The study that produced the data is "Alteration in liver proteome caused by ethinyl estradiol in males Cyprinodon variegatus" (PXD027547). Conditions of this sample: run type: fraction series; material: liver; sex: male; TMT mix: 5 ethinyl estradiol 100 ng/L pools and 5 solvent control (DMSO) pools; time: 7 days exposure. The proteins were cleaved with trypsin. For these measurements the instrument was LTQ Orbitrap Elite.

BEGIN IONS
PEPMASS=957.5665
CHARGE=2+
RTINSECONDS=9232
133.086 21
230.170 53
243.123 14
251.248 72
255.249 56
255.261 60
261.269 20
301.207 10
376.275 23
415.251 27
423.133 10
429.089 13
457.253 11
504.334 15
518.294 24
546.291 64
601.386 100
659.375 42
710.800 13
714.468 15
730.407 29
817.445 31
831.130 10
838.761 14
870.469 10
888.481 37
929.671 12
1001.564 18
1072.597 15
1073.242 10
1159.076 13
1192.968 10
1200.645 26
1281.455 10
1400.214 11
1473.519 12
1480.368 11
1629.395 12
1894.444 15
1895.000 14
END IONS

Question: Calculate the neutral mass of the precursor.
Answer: Subtract 1.00728 from the m/z and multiply the result by 2: 1913.118 Da.

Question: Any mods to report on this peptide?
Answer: Yes, the peptide is modified: a TMT 6/10/11-plex tag on the N-terminus and a TMT 6/10/11-plex tag on K14.

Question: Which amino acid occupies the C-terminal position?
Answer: K = lysine.

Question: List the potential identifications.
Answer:
- [+229.1629]-ANMIASALAQIPQK[+229.1629] [99%]

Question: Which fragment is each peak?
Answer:
- y(3)+, 601.386
- b(3)+, 546.291
- whole tag, 230.170
- b(4)+, 659.375
- b(7)+, 888.481
- b(6)+, 817.445
- b(5)+, 730.407
- b(2)+, 415.251
- a(3)+, 518.294
- y(1)+, 376.275
- b(8)+, 1001.564
- b(9)+, 1072.597
- y(4)+, 714.468
- y(2)+, 504.334
- b(1)+, 301.207
- b(7)-H2O+, 870.469

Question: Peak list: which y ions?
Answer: y1, y2, y3 and y4.

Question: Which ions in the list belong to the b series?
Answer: b1, b2, b3, b4, b5, b6, b7, b8 and b9.